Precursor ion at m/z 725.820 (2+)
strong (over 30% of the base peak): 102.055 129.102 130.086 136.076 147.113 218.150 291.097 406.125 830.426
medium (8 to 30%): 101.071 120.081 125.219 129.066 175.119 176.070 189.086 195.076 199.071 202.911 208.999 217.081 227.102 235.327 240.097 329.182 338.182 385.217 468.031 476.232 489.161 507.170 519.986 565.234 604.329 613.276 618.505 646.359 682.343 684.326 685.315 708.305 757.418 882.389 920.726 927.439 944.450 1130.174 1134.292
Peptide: [+27.9949]-FDDTNPEKEEAK
Assignment confidence: highly likely, 90%
Mods: formylation on the N-terminus | Chemical formula: C61H91N15O26 | Monoisotopic mass: 1449.6260 Da | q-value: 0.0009 | Measured neutral mass: 1449.625 Da | Order not shown by the fragments: P6-E7
Peak assignments:
ion	m/z
E immonium	102.055
F immonium	120.081
y1-H2O	129.102
y1-NH3	130.086
y1	147.113
b1	176.070
internal DT-CO	189.086
internal DT-H2O	199.071
internal DT	217.081
y2	218.150
internal PE	227.102
b2	291.097
y3-H2O	329.182
b3	406.125
y4	476.232
b4-H2O	489.161
b4	507.170
y5	604.329
y7	830.426
y8-NH3	927.439

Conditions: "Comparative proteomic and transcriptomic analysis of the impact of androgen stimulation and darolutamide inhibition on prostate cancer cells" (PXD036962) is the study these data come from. Sample species: Homo sapiens. Experimental condition: strain: VCaP; material: prostate cancer cell line. Protease used: trypsin. Instrument: Q Exactive Plus; fragmentation: HCD.